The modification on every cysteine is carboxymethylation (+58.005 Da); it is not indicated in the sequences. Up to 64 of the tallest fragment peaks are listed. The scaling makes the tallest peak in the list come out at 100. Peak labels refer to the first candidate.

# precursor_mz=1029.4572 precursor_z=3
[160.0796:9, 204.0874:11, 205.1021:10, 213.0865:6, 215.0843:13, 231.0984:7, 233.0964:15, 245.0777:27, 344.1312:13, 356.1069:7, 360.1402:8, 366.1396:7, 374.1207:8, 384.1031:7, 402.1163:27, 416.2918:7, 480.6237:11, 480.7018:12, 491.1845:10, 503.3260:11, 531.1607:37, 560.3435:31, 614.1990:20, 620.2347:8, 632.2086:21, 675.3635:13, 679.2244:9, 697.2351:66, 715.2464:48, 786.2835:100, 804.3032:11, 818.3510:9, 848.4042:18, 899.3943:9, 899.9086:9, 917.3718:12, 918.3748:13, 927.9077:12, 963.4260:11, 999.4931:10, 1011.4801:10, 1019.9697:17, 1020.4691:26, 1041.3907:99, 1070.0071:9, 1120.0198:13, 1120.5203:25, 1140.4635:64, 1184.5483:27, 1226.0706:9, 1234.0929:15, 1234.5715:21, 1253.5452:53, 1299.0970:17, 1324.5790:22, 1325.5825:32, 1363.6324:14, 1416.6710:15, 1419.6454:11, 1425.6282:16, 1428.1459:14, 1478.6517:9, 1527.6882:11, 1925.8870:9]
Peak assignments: {"y12": 1416.6710, "y15^2 +HED": 899.3943, "y16^2 +G": 927.9077, "y17^2 +A": 963.4260, "y18^2 +L": 1019.9697, "y20^2 +TV": 1120.0198, "y21^2 +E": 1184.5483, "y22^2 +V": 1234.0929, "b2 +MT": 233.0964, "b4 +EE": 491.1845, "b5 +E": 620.2347, "b2-H2O": 215.0843, "b3-H2O": 344.1312, "a2": 205.1021, "y18^2 isotope": 1020.4691, "y20^2 isotope": 1120.5203}
Candidate sequences:
  MTEEEVETVLAGHEDSNGCINYEAFLK (90%)
Modifications: only the fixed ones
Error: -1.1 ppm
Bond coverage: 10 of 26
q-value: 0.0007
Protein match: Myosin light chain 6B (MYL6B, A0A8D0SL51)
Protein positions: 193-219
Neutral mass: 3085.350 Da
Order not fixed by the main ion series: M1-T2, T8-V9, H13-D15, S16-K27

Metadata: Species sampled: Sus scrofa. Conditions of this sample: material: vocal fold; treatment: decellularized. The digesting enzyme was trypsin. The mass spectrometer used for acquisition was Orbitrap Fusion.